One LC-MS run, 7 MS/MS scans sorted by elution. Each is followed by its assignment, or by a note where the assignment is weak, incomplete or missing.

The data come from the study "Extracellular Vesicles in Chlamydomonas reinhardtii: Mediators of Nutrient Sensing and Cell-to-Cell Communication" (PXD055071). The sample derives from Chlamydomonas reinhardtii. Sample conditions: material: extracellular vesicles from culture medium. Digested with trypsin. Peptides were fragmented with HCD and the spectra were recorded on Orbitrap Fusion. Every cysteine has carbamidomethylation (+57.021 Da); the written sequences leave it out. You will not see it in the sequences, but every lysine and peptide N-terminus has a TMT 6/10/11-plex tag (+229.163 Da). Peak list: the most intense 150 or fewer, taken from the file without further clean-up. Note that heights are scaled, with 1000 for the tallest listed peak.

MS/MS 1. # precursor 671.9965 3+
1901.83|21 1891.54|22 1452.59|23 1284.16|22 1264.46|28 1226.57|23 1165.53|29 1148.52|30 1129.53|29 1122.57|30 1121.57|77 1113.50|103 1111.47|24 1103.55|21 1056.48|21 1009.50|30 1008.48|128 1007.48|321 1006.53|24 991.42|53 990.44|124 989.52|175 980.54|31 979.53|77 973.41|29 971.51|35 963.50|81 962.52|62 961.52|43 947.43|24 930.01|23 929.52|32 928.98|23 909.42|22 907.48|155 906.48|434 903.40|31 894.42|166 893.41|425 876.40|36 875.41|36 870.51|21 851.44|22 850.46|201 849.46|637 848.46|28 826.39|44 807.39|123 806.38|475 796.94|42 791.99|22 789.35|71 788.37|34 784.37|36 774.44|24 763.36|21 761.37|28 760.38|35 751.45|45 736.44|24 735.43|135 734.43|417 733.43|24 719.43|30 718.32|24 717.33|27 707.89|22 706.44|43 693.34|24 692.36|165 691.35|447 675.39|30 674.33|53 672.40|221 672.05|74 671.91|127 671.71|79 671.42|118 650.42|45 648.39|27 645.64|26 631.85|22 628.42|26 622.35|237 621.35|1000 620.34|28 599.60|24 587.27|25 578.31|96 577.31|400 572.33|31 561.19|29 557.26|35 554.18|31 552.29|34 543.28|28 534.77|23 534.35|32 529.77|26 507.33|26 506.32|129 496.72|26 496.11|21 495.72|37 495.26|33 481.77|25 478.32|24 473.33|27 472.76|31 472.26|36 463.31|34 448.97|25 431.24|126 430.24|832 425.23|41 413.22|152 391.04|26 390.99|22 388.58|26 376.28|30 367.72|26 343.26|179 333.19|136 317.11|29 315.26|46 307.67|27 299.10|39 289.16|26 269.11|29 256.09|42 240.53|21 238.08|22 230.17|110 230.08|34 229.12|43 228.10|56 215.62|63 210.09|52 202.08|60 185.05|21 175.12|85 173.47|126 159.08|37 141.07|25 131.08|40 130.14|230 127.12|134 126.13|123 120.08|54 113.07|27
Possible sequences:
#1 IYDLDGTNSN[+0.9840]NFPGTR [0.98]
Fragment matches:
175.12  y1
333.19  y3
430.24  y4
215.62  y4^2
577.31  y5
289.16  y5^2
691.35  y6
806.38  y7
893.41  y8
1165.53  y11
343.26  b1
506.32  b2
621.35  b3
734.43  b4
849.46  b5
906.48  b6
1121.57  b8
413.22  y4-NH3
674.33  y6-NH3
788.37  y7-H2O
789.35  y7-NH3
875.41  y8-H2O
495.72  y9-NH3^2
989.52  b7-H2O
1103.55  b8-H2O
315.26  a1
478.32  a2
706.44  a4
131.08  int(GT-CO)
141.07  int(GT-H2O)
159.08  int(GT)
202.08  int(NS)
229.12  int(DL)
230.08  int(N[+0.9840]N)
299.10  int(NSN[+0.9840]-H2O)
317.11  int(NSN[+0.9840])
120.08  immonium F
230.17  intact tag
126.13  reporter ion
127.12  reporter ion
130.14  reporter ion
431.24  y4 isotope
507.33  b2 isotope
578.31  y5 isotope
622.35  b3 isotope
692.36  y6 isotope
735.43  b4 isotope
736.44  b4 2nd isotope
807.39  y7 isotope
850.46  b5 isotope
894.42  y8 isotope
907.48  b6 isotope
1122.57  b8 isotope

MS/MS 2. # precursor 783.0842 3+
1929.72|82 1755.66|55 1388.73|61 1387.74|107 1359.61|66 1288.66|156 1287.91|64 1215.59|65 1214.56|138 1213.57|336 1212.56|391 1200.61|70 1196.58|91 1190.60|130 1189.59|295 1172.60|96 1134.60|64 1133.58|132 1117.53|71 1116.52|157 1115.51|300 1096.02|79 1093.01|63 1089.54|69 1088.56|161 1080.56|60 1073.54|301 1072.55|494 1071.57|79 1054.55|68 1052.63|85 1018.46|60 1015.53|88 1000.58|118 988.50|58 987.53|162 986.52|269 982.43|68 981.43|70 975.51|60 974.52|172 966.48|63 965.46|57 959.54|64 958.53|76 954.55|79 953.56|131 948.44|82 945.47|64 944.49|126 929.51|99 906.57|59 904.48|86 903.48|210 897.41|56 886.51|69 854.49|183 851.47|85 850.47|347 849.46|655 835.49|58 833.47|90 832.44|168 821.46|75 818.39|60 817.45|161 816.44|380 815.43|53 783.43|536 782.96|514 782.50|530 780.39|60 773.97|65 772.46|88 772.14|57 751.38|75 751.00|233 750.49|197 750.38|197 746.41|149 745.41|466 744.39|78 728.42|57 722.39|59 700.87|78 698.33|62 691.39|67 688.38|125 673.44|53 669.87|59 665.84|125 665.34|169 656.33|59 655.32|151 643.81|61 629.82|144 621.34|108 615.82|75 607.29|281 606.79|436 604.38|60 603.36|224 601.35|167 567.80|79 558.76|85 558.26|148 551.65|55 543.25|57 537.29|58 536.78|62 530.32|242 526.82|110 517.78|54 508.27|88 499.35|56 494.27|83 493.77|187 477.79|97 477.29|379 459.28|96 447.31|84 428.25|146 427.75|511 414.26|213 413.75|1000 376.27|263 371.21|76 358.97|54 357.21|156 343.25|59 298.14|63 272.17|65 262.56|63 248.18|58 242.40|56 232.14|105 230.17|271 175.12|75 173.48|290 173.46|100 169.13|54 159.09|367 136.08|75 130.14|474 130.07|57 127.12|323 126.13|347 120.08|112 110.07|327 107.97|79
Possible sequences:
#1 TGAAPTTDAGWAALAGSANGK isolated at M+1 [0.45]
#2 TGAAPTTDAGWAALAGSAN[+0.9840]GK [0.30]
#3 anything else [0.25]
Fragment matches (top candidate):
376.27  y1
833.47  y7
459.28  b3
530.32  b4
728.42  b6
944.49  b8
1015.53  b9
1072.55  b10
601.35  y4-NH3
688.38  y5-NH3
745.41  y6-NH3
816.44  y7-NH3
1000.58  y9-NH3
1054.55  b10-H2O
543.25  int(PTTDAG)
159.09  immonium W
230.17  intact tag
126.13  reporter ion
127.12  reporter ion
130.14  reporter ion
746.41  y6-NH3 isotope
817.45  y7-NH3 isotope

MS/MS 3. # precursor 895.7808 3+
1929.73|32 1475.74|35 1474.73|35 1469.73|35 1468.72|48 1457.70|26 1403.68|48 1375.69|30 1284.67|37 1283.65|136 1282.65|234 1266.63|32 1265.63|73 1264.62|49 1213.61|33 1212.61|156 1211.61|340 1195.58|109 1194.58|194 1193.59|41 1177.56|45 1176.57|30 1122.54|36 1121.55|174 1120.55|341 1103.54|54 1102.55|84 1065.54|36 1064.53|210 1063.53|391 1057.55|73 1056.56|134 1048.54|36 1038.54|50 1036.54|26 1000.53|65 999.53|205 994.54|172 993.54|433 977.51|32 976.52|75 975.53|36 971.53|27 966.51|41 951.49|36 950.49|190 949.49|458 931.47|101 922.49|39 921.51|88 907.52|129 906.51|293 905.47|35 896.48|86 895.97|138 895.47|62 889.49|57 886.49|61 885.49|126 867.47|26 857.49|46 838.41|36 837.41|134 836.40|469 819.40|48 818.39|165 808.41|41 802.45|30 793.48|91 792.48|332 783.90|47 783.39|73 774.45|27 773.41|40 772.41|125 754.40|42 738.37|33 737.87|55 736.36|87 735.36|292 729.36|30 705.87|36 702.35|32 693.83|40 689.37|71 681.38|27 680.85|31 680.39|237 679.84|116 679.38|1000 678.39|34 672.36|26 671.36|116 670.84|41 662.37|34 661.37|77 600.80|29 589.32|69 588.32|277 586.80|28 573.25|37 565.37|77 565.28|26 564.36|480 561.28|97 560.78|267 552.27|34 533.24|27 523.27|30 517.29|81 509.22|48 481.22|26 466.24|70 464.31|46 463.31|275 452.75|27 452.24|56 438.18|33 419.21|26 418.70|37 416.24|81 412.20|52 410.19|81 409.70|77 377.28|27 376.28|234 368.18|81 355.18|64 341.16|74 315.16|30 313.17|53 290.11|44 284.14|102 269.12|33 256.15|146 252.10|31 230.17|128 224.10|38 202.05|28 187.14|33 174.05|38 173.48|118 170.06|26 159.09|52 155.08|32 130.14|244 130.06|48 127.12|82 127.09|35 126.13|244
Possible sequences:
#1 GETAM[+15.9949]TINGPWAW[+31.9898]SNIDTSK [0.90]
Fragment matches:
376.28  y1
463.31  y2
564.36  y3
679.38  y4
792.48  y5
906.51  y6
993.54  y7
1211.61  y8
1282.65  y9
1468.72  y10
416.24  b2
517.29  b3
588.32  b4
735.36  b5
836.40  b6
949.49  b7
1063.53  b8
1120.55  b9
1403.68  b11
1474.73  b12
661.37  y4-H2O
889.49  y6-NH3
975.53  y7-H2O
976.52  y7-NH3
1193.59  y8-H2O
1194.58  y8-NH3
1265.63  y9-NH3
671.36  b5-CH4SO
772.41  b6-CH4SO
818.39  b6-H2O
885.49  b7-CH4SO
931.47  b7-H2O
999.53  b8-CH4SO
1056.56  b9-CH4SO
1102.55  b9-H2O
1457.70  b12-NH3
808.41  a6
1375.69  a11
127.09  int(GP-CO)
155.08  int(GP)
256.15  int(PW-CO)
269.12  int(NGP)
284.14  int(PW)
290.11  int(AW[+31.9898])
315.16  int(SNI)
341.16  int(GPW)
355.18  int(PWA)
412.20  int(GPWA)
533.24  int(W[+31.9898]SNI)
573.25  int(PWAW[+31.9898])
159.09  immonium W
230.17  intact tag
126.13  reporter ion
127.12  reporter ion
130.14  reporter ion
377.28  y1 isotope
464.31  y2 isotope
589.32  b4 isotope
662.37  y4-H2O isotope
680.39  y4 isotope
736.36  b5 isotope
773.41  b6-CH4SO isotope
793.48  y5 isotope
819.40  b6-H2O isotope
837.41  b6 isotope
838.41  b6 2nd isotope
886.49  b7-CH4SO isotope
907.52  y6 isotope
950.49  b7 isotope
951.49  b7 2nd isotope
994.54  y7 isotope
1000.53  b8-CH4SO isotope
1064.53  b8 isotope
1065.54  b8 2nd isotope
1121.55  b9 isotope
1195.58  y8-NH3 isotope
1212.61  y8 isotope
1213.61  y8 2nd isotope
1266.63  y9-NH3 isotope
1283.65  y9 isotope
1469.73  y10 isotope
1475.74  b12 isotope

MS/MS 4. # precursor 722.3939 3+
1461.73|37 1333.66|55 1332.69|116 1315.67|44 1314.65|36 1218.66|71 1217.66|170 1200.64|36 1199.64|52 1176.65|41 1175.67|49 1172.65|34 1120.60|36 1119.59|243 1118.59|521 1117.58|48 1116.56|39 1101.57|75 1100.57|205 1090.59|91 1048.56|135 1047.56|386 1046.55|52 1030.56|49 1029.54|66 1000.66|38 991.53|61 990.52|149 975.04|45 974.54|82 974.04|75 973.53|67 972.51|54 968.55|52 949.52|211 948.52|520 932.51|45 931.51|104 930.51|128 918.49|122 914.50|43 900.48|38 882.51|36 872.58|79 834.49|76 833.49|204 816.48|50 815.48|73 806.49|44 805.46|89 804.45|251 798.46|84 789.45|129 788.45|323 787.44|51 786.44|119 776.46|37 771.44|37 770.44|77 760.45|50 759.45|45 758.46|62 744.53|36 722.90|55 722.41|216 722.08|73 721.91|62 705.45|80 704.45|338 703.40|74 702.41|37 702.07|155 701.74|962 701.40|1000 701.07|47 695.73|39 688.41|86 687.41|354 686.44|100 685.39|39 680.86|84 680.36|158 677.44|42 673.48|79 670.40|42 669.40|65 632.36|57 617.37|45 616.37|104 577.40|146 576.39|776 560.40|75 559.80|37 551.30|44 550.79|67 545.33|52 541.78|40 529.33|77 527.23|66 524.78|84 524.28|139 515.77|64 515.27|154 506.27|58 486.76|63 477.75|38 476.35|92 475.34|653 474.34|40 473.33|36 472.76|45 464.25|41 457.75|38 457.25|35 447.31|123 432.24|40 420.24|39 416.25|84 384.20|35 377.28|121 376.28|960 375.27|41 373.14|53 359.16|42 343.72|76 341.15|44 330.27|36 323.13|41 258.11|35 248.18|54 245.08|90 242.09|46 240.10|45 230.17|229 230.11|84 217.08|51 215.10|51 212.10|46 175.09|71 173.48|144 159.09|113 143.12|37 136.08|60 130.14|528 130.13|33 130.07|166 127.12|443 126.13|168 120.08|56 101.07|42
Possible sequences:
#1 WLSATW[+15.9949]GAVDEQTVK [0.70]
#2 anything else [0.30]
Fragment matches:
376.28  y1
475.34  y2
576.39  y3
704.45  y4
833.49  y5
948.52  y6
1175.67  y9
416.25  b1
529.33  b2
616.37  b3
687.41  b4
788.45  b5
990.52  b6
1047.56  b7
1118.59  b8
1217.66  b9
1332.69  b10
1461.73  b11
686.44  y4-H2O
343.72  y4-H2O^2
815.48  y5-H2O
930.51  y6-H2O
1030.56  y7-NH3
680.36  y10-H2O^2
669.40  b4-H2O
770.44  b5-H2O
972.51  b6-H2O
1029.54  b7-H2O
1100.57  b8-H2O
1199.64  b9-H2O
1314.65  b10-H2O
1090.59  a8
212.10  int(QT-H2O)
215.10  int(VD)
217.08  int(DE-CO)
230.11  int(QT)
240.10  int(EQ-H2O)
245.08  int(DE)
258.11  int(EQ)
341.15  int(EQT-H2O)
359.16  int(EQT)
373.14  int(DEQ)
101.07  immonium Q
159.09  immonium W
230.17  intact tag
126.13  reporter ion
127.12  reporter ion
130.13  reporter ion
130.14  reporter ion
377.28  y1 isotope
476.35  y2 isotope
577.40  y3 isotope
617.37  b3 isotope
670.40  b4-H2O isotope
680.86  y10-H2O^2 isotope
771.44  b5-H2O isotope
789.45  b5 isotope
816.48  y5-H2O isotope
834.49  y5 isotope
931.51  y6-H2O isotope
932.51  y6-H2O 2nd isotope
949.52  y6 isotope
991.53  b6 isotope
1048.56  b7 isotope
1101.57  b8-H2O isotope
1119.59  b8 isotope
1120.60  b8 2nd isotope
1200.64  b9-H2O isotope
1218.66  b9 isotope

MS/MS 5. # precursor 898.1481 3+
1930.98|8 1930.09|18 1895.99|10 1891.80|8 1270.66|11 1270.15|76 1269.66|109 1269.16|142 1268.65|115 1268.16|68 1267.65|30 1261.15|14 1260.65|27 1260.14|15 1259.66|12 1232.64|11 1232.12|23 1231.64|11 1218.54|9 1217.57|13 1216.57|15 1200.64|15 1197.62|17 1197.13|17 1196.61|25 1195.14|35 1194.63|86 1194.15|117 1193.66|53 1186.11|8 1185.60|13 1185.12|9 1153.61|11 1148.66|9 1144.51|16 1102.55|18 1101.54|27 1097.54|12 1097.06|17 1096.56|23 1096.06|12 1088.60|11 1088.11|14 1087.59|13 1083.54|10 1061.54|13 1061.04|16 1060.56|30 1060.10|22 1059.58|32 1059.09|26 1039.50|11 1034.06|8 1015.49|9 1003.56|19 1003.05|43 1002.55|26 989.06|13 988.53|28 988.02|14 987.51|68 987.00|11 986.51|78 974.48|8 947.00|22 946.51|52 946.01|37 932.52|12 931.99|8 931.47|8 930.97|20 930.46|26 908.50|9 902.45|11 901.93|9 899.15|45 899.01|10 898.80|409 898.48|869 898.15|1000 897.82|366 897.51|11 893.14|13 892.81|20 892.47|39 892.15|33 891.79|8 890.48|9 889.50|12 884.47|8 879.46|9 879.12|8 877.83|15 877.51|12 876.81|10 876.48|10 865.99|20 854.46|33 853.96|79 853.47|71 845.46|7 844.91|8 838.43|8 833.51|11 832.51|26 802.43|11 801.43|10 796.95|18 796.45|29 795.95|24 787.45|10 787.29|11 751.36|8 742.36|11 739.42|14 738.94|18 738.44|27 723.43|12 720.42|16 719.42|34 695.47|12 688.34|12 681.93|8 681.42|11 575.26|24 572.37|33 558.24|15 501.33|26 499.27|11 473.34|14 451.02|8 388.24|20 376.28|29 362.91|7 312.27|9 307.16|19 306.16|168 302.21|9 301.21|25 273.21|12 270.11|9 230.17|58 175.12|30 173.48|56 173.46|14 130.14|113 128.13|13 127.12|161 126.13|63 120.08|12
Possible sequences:
#1 ASLAFLGGGKDDDGQLLGPDMR isolated at M+1 [0.99]
Fragment matches:
175.12  y1
306.16  y2
575.26  y5
688.34  y6
801.43  y7
986.51  y9
1101.54  y10
1216.57  y11
844.91  y13^2
901.93  y15^2
930.46  y16^2
987.00  y17^2
1096.06  y19^2
301.21  b1
388.24  b2
501.33  b3
572.37  b4
719.42  b5
832.51  b6
738.44  b11^2
795.95  b12^2
853.47  b13^2
946.01  b15^2
1002.55  b16^2
1059.09  b17^2
1087.59  b18^2
558.24  y5-NH3
1083.54  y10-H2O
787.45  b12-NH3^2
1185.12  b20-NH3^2
273.21  a1
473.34  a3
892.15  p-NH3^3
270.11  int(GPD)
120.08  immonium F
230.17  intact tag
126.13  reporter ion
127.12  reporter ion
128.13  reporter ion
130.14  reporter ion
302.21  b1 isotope
307.16  y2 isotope
720.42  b5 isotope
796.45  b12^2 isotope
802.43  y7 isotope
833.51  b6 isotope
853.96  b13^2 isotope
854.46  b13^2 2nd isotope
930.97  y16^2 isotope
931.47  y16^2 2nd isotope
946.51  b15^2 isotope
987.51  y17^2 isotope
1003.05  b16^2 isotope
1059.58  b17^2 isotope
1096.56  y19^2 isotope
1097.06  y19^2 2nd isotope
1102.55  y10 isotope
1217.57  y11 isotope

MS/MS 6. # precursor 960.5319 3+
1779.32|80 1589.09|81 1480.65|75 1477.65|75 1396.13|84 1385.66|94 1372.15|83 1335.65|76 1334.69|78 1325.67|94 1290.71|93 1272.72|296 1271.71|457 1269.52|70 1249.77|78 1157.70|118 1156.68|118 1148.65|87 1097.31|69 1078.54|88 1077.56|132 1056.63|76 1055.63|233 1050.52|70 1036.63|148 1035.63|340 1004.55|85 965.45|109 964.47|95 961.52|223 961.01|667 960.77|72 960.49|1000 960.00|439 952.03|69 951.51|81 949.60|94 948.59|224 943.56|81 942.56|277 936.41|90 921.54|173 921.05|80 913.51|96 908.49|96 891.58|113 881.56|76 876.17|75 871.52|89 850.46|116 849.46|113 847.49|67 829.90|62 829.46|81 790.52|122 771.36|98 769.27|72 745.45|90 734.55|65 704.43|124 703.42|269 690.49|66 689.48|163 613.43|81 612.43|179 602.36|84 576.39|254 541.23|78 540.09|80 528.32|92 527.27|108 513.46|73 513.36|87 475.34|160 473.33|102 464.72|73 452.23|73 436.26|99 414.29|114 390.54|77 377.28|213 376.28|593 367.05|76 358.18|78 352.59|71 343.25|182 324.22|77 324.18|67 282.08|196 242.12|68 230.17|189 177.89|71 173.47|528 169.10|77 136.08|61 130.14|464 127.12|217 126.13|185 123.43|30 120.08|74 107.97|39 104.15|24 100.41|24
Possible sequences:
#1 TLASTPAALTDPTCTLSGTTLTVK isolated at M+1 [0.99]
Fragment matches:
376.28  y1
475.34  y2
576.39  y3
689.48  y4
790.52  y5
891.58  y6
948.59  y7
1035.63  y8
1249.77  y10
1004.55  y17^2
602.36  b4
703.42  b5
871.52  b7
942.56  b8
1055.63  b9
1156.68  b10
1271.71  b11
230.17  intact tag
126.13  reporter ion
127.12  reporter ion
130.14  reporter ion
377.28  y1 isotope
704.43  b5 isotope
943.56  b8 isotope
949.60  y7 isotope
1036.63  y8 isotope
1272.72  b11 isotope

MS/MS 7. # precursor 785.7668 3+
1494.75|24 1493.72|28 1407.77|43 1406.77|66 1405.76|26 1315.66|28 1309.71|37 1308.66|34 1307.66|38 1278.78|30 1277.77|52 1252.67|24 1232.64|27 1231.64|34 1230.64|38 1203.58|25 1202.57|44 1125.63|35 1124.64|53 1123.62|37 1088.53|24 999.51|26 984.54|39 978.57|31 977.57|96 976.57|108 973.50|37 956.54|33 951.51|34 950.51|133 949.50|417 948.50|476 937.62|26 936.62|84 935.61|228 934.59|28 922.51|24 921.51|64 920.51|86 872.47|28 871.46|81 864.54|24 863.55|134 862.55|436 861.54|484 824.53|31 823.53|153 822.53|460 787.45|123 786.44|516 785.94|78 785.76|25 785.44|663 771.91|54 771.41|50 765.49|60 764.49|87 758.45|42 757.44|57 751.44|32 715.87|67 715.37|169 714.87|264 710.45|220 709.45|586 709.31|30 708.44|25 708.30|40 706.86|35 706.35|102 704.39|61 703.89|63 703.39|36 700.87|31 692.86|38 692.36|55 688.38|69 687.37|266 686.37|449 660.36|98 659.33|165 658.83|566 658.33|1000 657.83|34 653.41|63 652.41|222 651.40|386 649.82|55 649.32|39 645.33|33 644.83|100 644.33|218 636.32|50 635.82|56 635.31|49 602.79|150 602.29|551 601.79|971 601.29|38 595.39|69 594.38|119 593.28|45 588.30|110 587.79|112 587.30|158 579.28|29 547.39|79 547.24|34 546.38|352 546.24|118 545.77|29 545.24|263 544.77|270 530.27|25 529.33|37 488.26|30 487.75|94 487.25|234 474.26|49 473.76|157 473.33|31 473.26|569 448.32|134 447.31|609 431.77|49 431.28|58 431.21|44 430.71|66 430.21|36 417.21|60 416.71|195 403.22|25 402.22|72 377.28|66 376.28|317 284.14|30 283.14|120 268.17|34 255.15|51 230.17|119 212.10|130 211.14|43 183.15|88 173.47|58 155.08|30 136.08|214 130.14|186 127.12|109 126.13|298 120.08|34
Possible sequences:
#1 GDAGGVVYPGGAFDPLGFAK isolated at M+2 [0.90]
Fragment matches:
376.28  y1
447.31  y2
594.38  y3
651.40  y4
764.49  y5
861.54  y6
431.28  y6^2
976.57  y7
1405.76  y12
703.39  y12^2
402.22  b2
473.26  b3
530.27  b4
587.30  b5
686.37  b6
948.50  b8
1230.64  b12
920.51  a8
212.10  int(PGG)
268.17  int(PLG)
283.14  int(PGGA)
417.21  int(VYPG)
430.21  int(PGGAF)
545.24  int(PGGAFD)
120.08  immonium F
136.08  immonium Y
230.17  intact tag
126.13  reporter ion
127.12  reporter ion
130.14  reporter ion
284.14  int(PGGA) isotope
377.28  y1 isotope
403.22  b2 isotope
448.32  y2 isotope
474.26  b3 isotope
546.24  int(PGGAFD) isotope
547.24  int(PGGAFD) 2nd isotope
588.30  b5 isotope
595.39  y3 isotope
652.41  y4 isotope
653.41  y4 2nd isotope
687.37  b6 isotope
688.38  b6 2nd isotope
703.89  y12^2 isotope
704.39  y12^2 2nd isotope
765.49  y5 isotope
862.55  y6 isotope
863.55  y6 2nd isotope
864.54  y6 3rd isotope
921.51  a8 isotope
922.51  a8 2nd isotope
949.50  b8 isotope
950.51  b8 2nd isotope
951.51  b8 3rd isotope
977.57  y7 isotope
978.57  y7 2nd isotope
1231.64  b12 isotope
1232.64  b12 2nd isotope
1406.77  y12 isotope
1407.77  y12 2nd isotope